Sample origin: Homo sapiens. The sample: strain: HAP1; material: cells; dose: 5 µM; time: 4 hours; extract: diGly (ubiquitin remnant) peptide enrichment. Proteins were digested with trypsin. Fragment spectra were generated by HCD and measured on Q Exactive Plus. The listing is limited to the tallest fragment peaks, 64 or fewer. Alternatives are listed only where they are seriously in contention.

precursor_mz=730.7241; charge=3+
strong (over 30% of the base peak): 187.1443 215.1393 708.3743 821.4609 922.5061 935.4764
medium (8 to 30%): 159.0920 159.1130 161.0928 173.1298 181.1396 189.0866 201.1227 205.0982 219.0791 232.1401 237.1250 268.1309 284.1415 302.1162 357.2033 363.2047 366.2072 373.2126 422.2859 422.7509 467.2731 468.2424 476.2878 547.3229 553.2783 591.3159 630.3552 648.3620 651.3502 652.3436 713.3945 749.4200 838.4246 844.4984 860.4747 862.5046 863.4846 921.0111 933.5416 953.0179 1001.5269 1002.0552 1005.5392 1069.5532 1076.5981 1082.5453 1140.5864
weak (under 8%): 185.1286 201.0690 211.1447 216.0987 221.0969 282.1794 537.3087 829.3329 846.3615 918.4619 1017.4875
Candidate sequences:
* TSPPPAIATTIAM(ox)TLGNDLQR(+6), 99%
Mods: oxidation on M13 and a heavy SILAC label on R21; Formula: C87[13C]6H158N26O32S; Error: +2.2 ppm; Explained intensity: 40%; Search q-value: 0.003; Protein: Integrator complex subunit 7 (INTS7, Q9NVH2); Residues: 643-663; Neutral mass: 2189.150 Da
Peak labels:
mz,ion
181.1396,y1+
422.2859,y3+
537.3087,y4+
651.3502,y5+
708.3743,y6+
821.4609,y7+
922.5061,y8+
1069.5532,y9+
1140.5864,y10+
953.0179,y18++
1001.5269,y19++
189.0866,b2+
1005.5392,y9-CH4SO+
921.0111,y18-CH4SO++
268.1309,b3-H2O+
161.0928,a2+
282.1794,PAI internal
363.2047,PPPA internal
476.2878,PPPAI internal
547.3229,PPPAIA internal